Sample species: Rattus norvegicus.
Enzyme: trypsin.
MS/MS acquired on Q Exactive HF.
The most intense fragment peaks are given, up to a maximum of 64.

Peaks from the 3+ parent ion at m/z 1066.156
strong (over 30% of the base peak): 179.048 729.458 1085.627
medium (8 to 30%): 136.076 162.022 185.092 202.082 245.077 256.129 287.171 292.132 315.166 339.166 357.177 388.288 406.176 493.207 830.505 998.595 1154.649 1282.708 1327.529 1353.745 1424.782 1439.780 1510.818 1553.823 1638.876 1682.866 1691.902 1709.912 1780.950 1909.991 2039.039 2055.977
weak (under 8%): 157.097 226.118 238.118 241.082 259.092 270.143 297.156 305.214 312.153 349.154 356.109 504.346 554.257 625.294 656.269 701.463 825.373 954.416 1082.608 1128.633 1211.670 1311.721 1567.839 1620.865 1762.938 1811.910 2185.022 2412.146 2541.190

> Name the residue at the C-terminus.
Cysteine, i.e. C.

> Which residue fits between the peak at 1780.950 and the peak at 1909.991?
Observed difference: 129.041. Matching residue: glutamate (E). Residue mass: 129.043.

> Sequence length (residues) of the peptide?
It contains 29 residues.

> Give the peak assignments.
{"y1": 179.048, "y2": 292.132, "y3": 349.154, "y4": 406.176, "y5": 493.207, "y6": 656.269, "b2": 185.092, "b3": 256.129, "b4": 357.177, "b8": 1085.627, "b10": 1311.721, "b12": 1439.780, "b13": 1510.818, "b14": 1567.839, "b15": 1638.876, "b16": 1709.912, "b17": 1780.950, "b18": 1909.991, "b19": 2039.039, "b22": 2412.146, "b23": 2541.190, "b3-H2O": 238.118, "b4-H2O": 339.166, "b15-H2O": 1620.865, "b16-H2O": 1691.902, "b17-H2O": 1762.938, "a2": 157.097, "SGG internal": 202.082, "PQ internal": 226.118, "EE-H2O internal": 241.082, "ED internal": 245.077, "EE internal": 259.092, "PAT internal": 270.143, "PQA internal": 297.156, "SGGL internal": 315.166, "AK[+304.2071] internal": 504.346, "PQAK[+304.2071] internal": 729.458, "immonium Y": 136.076, "tag ion": 305.214}

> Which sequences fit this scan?
SPATPQAK[+304.2071]PEGAAGAAAEEEEDEYSGGLC[+57.0215] (confidence 99%)